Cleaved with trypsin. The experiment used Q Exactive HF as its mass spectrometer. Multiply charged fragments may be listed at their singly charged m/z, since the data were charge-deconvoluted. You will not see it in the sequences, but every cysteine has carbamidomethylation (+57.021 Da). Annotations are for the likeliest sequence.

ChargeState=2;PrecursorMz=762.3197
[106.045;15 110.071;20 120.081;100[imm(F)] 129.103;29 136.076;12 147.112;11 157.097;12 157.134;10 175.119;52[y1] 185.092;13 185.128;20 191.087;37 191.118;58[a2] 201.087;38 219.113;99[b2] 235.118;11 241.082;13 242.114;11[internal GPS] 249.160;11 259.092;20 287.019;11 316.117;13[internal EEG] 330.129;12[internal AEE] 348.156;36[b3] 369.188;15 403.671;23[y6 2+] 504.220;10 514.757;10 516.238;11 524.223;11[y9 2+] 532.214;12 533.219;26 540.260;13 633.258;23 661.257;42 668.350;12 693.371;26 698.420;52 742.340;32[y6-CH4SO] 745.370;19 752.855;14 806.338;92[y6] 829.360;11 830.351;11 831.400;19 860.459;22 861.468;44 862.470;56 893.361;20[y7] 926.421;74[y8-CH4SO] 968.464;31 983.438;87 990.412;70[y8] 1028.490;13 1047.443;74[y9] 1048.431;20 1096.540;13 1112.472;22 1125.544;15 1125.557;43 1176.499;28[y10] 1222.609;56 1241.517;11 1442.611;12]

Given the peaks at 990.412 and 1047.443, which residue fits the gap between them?
The interval measures 57.031 and matches glycine (G), residue mass 57.021.

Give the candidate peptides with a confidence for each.
1) FAEEGPSPEEM[Oxidation]ER (0.99)

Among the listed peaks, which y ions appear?
y1, y6, y7, y8, y9 and y10.

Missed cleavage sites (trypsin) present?
None.

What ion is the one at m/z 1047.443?
The m/z 1047.443 peak is y9, meaning the last 9 residues (GPSPEEMER), charge 1+.